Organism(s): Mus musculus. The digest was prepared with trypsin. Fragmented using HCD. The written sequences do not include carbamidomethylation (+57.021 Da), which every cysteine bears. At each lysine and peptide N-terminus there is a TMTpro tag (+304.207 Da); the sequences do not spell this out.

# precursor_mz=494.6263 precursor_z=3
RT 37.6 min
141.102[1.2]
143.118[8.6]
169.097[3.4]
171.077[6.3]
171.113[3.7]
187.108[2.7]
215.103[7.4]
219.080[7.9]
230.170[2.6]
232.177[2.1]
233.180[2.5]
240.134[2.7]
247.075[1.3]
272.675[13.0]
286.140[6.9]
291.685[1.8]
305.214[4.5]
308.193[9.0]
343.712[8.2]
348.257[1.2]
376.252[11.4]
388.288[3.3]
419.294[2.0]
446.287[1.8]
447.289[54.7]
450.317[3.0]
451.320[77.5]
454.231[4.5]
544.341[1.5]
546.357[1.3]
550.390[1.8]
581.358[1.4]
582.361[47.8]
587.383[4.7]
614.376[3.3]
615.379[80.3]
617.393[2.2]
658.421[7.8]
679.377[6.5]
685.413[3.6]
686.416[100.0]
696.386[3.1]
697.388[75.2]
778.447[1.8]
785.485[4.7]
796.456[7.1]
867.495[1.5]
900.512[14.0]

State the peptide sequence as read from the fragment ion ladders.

Precursor: m/z 494.6263; charge: 3+; neutral mass: 1480.857 Da.

y ions: C-terminus first, starting mass water plus a proton (19.018):
y1 451.320: +432.302 = K(+304.21)
y2 582.361: +131.041 = M
y3 697.388: +115.027 = D
y4 796.456: +99.068 = V
y5 867.495: +71.039 = A
Step from the last y ion to MH+: 614.37 = residues left unassigned

b ions read from the N-terminal end; the starting point is a proton (1.007):
b1 376.252: +375.245 = A with the terminal +304.21
b2 447.289: +71.037 = A
b3 544.341: +97.052 = P
b4 615.379: +71.038 = A
b5 686.416: +71.037 = A
b6 785.485: +99.069 = V
b7 900.512: +115.027 = D
Between the last b ion and the whole peptide (MH+ - H2O): 563.34 = a gap (could be K(+304.21) + M, in either order)

The match is the peptide AAPAAVDMK. Its calculated mass is 1480.857 Da.

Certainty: secure
Fragment assignments: 686.416 b(5), 615.379 b(4), 451.320 y(1), 697.388 y(3), 447.289 b(2), 582.361 y(2), 900.512 b(7), 376.252 b(1), 143.118 int AV-28, 219.080 int DM-28, 658.421 a(5), 215.103 int VD, 796.456 y(4), 286.140 int AVD, 679.377 y(3)-18, 785.485 b(6), 587.383 a(4), 454.231 int PAAVD, 305.214 whole tag, 171.113 int AV, 169.097 int AP, 187.108 int VD-28, 240.134 int APA, 419.294 a(2), 291.685 y(2)^2+, 778.447 y(4)-18, 867.495 y(5), 544.341 b(3), 247.075 int DM, 348.257 a(1), 141.102 int AP-28